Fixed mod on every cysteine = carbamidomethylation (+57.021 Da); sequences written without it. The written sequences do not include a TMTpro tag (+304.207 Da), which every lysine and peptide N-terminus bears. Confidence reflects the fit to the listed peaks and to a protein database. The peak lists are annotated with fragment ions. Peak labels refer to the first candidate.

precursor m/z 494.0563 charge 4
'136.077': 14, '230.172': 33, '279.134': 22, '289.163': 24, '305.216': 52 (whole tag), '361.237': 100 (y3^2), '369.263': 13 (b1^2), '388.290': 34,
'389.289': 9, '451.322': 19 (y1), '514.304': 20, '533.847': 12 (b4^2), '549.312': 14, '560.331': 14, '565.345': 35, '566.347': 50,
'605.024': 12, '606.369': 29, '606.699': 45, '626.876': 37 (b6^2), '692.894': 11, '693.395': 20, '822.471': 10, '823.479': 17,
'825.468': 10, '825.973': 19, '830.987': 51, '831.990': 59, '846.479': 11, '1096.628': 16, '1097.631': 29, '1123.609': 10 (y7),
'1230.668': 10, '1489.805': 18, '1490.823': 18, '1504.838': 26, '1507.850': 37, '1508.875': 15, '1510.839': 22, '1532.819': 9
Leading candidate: KLSEADNRK
Estimated probability: 99%
Mods: only the fixed ones
Molecular formula: C67[13C]21H152N18[15N]6O25
Precursor mass error: +3.7 ppm
Bond coverage: 5 of 8
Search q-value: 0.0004
Protein match: Translocon-associated protein subunit gamma (Ssr3, Q9DCF9)
Order not fixed by the main ion series: S3-E4, A5-D6, N7-R8

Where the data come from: Origin (species): Mus musculus. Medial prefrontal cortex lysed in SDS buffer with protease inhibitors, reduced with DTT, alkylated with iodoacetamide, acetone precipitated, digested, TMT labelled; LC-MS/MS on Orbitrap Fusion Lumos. Digested with trypsin. Acquired on Orbitrap Fusion Lumos.